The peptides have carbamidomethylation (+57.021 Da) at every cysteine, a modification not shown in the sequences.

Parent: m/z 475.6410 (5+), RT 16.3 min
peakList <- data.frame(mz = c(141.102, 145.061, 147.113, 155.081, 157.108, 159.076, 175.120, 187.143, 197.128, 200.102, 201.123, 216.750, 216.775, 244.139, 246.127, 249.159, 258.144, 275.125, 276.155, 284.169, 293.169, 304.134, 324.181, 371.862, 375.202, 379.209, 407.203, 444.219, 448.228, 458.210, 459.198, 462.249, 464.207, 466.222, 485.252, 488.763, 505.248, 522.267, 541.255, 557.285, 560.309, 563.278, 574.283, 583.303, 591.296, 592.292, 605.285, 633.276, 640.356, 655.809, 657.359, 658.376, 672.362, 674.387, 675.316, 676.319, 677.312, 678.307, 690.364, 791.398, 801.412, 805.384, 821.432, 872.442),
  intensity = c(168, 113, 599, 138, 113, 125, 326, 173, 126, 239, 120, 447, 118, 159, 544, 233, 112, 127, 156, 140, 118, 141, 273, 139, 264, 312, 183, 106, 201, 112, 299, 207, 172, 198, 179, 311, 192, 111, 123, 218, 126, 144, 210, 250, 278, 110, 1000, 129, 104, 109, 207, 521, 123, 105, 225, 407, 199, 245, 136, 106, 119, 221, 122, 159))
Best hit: PSRGERPEDGAGPVPAESSTLHK (90%)
Modified residues: none; Elemental formula: C99H160N32O36; Mass error: +0.6 ppm; Share of listed intensity explained: 21%; Backbone bonds with an ion: 9 of 22; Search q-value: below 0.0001; Source protein: Uncharacterized protein (ASNSD1, E1BB20); Location: 2-24; Taxon: Bos taurus; Precursor neutral mass: 2373.169 Da
Fragment annotation: 605.285 -> b12++, 147.113 -> y1, 583.303 -> y11++, 485.252 -> y9++, 872.442 -> y8, 284.169 -> y2, 672.362 -> y6, 541.255 -> b10++, 801.412 -> y7, 293.169 -> y5++

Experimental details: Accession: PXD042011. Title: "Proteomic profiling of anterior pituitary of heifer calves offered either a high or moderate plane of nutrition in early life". The material is from Bos taurus. The study asks how an enhanced plane of nutrition in early life affects the anterior pituitary proteome of heifer calves. Calves were fed a high or moderate plane of nutrition from 3 to 21 weeks of age. Anterior pituitary tissue was then harvested for label-free proteomics. Sample conditions: material: anterior pituitary; time: 21 weeks of age. The digestion used trypsin. Instrument: Q Exactive HF, HCD.